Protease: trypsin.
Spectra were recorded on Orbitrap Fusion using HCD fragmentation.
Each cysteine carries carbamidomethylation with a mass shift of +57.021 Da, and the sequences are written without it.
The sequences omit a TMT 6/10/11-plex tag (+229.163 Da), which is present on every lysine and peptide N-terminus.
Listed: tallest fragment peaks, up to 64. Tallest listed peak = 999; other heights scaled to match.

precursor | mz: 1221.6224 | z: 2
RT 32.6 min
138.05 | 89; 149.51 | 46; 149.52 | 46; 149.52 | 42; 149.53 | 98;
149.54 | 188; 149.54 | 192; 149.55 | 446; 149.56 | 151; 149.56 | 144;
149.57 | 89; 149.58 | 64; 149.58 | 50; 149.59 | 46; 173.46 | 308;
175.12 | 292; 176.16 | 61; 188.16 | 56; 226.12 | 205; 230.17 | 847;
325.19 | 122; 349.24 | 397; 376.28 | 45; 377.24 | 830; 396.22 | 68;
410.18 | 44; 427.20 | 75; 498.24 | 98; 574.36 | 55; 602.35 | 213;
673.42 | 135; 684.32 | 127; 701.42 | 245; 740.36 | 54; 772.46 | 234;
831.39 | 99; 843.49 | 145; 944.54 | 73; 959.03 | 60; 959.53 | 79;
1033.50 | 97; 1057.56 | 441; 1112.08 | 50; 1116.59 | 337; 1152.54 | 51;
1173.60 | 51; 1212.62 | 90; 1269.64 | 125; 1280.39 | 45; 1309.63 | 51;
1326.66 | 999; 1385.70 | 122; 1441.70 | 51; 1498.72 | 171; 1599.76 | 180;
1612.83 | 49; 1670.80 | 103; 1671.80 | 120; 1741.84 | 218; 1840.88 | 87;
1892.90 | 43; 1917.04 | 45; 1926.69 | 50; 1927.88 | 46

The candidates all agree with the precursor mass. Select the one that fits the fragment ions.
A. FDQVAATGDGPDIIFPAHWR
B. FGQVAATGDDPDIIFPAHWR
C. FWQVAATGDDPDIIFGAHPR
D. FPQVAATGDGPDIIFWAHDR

FPQVAATGDGPDIIFWAHDR, option D.

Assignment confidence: confident, 99%
Explained peaks: y(1) = 175.12 | int(PQ) = 226.12 | cleaved tag = 230.17 | int(PQV) = 325.19 | a(1) = 349.24 | b(1) = 377.24 | int(PQVA) = 396.22 | y(3)-NH3 = 410.18 | y(3) = 427.20 | y(4) = 498.24 | a(3) = 574.36 | b(3) = 602.35 | a(4) = 673.42 | y(5) = 684.32 | b(4) = 701.42 | b(5) = 772.46 | y(6) = 831.39 | b(6) = 843.49 | b(7) = 944.54 | y(19)(2+) = 1033.50 | y(8) = 1057.56 | b(9) = 1116.59 | b(10) = 1173.60 | p-H2O(2+) = 1212.62 | y(10) = 1269.64 | y(11)-NH3 = 1309.63 | y(11) = 1326.66 | b(12) = 1385.70 | y(12) = 1441.70 | y(13) = 1498.72 | y(14) = 1599.76 | y(15) = 1670.80 | y(15) iso1 = 1671.80 | y(16) = 1741.84 | y(17) = 1840.88